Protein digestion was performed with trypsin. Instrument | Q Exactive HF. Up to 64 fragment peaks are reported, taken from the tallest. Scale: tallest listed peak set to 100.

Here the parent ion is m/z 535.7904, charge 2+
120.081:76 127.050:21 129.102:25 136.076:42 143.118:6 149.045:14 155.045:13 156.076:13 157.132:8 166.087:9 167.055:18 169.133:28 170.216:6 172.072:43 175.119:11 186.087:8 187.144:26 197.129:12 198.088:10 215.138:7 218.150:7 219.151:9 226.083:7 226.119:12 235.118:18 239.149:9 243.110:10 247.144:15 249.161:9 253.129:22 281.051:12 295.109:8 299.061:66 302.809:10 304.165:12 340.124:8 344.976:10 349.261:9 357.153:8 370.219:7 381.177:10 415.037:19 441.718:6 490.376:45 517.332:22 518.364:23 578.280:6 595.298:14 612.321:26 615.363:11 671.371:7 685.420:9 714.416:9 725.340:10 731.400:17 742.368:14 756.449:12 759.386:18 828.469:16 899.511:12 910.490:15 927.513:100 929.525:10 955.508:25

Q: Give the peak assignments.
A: 215.138 is y2 | 615.363 is y5 | 714.416 is y6 | 828.469 is y7 | 899.511 is y8 | 172.072 is b2 | 243.110 is b3 | 357.153 is b4 | 612.321 is b6 | 759.386 is b7 | 955.508 is b9 | 197.129 is y2-H2O | 155.045 is b2-NH3 | 226.083 is b3-NH3 | 340.124 is b4-NH3 | 595.298 is b6-NH3 | 742.368 is b7-NH3 | 927.513 is a9 | 370.219 is int(NVR) | 120.081 is imm(F)

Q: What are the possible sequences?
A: GNANVRFPVP, 0.99

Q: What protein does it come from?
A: Class I hydrophobin 1 (rodA, P41746, Aspergillus fumigatus), residues 35 to 44 (other genes whose proteins hold it: 7).

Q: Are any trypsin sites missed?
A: 1 missed: after R6.

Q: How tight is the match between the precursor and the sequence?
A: theoretical_mz=535.7907; error=-0.6 ppm.

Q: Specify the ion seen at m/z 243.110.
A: The ion b3 gives the peak at m/z 243.110; it corresponds to the first 3 residues (GNA), charge 1+.